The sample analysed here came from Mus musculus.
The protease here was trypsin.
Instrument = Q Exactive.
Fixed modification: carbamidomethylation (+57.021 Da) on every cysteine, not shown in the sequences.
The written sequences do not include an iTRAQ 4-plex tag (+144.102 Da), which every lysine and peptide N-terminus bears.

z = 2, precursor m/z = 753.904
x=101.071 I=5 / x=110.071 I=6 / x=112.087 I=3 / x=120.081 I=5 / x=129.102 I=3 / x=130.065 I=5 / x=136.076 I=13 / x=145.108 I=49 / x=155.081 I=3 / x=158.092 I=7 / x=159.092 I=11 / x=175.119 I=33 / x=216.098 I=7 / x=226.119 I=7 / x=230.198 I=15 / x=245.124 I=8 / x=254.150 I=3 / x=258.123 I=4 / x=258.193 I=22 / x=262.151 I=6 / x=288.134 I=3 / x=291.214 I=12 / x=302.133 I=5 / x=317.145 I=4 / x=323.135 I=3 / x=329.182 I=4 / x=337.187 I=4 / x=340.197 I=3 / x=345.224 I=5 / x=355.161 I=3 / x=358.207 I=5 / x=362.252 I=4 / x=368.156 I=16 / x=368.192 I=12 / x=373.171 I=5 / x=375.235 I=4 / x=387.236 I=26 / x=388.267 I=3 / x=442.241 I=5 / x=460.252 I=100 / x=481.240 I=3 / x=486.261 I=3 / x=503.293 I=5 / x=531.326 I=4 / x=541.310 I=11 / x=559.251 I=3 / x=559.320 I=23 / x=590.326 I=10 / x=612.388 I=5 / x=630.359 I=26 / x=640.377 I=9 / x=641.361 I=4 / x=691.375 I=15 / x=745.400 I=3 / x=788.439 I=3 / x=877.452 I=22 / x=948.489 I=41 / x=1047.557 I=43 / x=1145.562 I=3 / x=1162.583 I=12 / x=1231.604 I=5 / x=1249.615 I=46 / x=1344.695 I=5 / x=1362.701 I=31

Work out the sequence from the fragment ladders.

Precursor: m/z 753.904; charge: 2+; neutral mass: 1505.793 Da.

y series read C-terminus first; origin at water plus a proton (19.018):
y1 175.119: +156.101 = R
y2 262.151: +87.032 = S
y3 375.235: +113.084 = L/I
y4 503.293: +128.058 = Q
y5 590.326: +87.033 = S
y6 691.375: +101.049 = T
y7 877.452: +186.077 = W
y8 948.489: +71.037 = A
y9 1047.557: +99.068 = V
y10 1162.583: +115.026 = D
y11 1249.615: +87.032 = S
From: last y ion; to: whole peptide (MH+); difference: 257.19 = L/I with the terminal +144.10

The b ladder begins at 1.007 (a proton) and is read from the N-terminus:
b1 258.193: +257.186 = L/I with the terminal +144.10
b2 345.224: +87.031 = S
b3 460.252: +115.028 = D
b4 559.320: +99.068 = V
b5 630.359: +71.039 = A

Matched peptide: ISDVAWTSQLSR. Calculated mass: 1505.796 Da. Telling L from I takes more than these masses.

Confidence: secure
Assignments:
- 460.252: b3
- 145.108: cleaved tag
- 1249.615: y11
- 1047.557: y9
- 948.489: y8
- 175.119: y1
- 630.359: b5
- 559.320: b4
- 877.452: y7
- 258.193: b1
- 230.198: a1
- 691.375: y6
- 1162.583: y10
- 541.310: b4-H2O
- 159.092: imm(W)
- 590.326: y5
- 245.124: y2-NH3
- 158.092: y1-NH3
- 216.098: int SQ
- 262.151: y2
- 358.207: y3-NH3
- 345.224: b2
- 373.171: int SDVA
- 442.241: b3-H2O
- 1231.604: y11-H2O
- 101.071: imm(Q)
- 302.133: int SDV
- 503.293: y4
- 375.235: y3
- 531.326: a4
- 329.182: int SQL
- 337.187: y6-H2O^2+
- 317.145: int TSQ
- 258.123: int AW
- 288.134: int WT
- 1145.562: y10-NH3
- 112.087: imm(R-NH3)